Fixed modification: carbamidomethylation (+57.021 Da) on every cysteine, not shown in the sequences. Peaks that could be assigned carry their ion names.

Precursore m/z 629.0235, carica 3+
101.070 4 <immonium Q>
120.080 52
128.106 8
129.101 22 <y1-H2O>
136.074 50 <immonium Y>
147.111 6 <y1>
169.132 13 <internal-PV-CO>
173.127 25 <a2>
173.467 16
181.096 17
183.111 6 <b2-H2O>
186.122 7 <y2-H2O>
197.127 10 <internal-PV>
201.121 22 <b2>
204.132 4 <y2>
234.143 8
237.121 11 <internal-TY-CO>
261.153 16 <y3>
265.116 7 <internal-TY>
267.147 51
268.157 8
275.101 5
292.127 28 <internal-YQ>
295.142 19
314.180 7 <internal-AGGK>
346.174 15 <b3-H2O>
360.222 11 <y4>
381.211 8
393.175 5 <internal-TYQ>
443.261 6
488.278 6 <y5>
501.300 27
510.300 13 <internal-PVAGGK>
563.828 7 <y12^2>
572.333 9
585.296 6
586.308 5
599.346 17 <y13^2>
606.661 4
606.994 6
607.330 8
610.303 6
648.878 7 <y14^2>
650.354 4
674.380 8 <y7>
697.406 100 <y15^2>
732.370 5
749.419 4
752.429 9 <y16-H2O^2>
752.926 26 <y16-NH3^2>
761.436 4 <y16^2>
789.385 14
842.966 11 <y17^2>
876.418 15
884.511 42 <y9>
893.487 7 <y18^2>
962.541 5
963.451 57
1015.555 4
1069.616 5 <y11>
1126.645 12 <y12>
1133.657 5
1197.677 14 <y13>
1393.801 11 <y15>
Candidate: VTYQPVAGGKPLSVQVGGK
Confidence: 0.99
Mods: none | Monoisotopic mass: 1884.0469 Da | Explained intensity: 60% | Observed mass: 1884.049 Da | Residues the ladder does not order: G9-K10, P11-L12, S13-V14
Probably mixed in: FFSSGCAPGISK/2 at m/z 629.30, with 234.143 is y2, 295.142 is b2, 501.300 is y5, 572.333 is y6, 789.385 is y8, 876.418 is y9, 963.451 is y10

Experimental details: Sampled organism(s): Labeo rohita. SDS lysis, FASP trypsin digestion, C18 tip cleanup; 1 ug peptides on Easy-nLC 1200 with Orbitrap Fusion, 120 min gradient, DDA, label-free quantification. The sample: material: intestine tissue; treatment: vehicle (PBS injection); time: 48 hours post infection. Digestion protease: trypsin. Spectra from Orbitrap Fusion, fragmentation method HCD.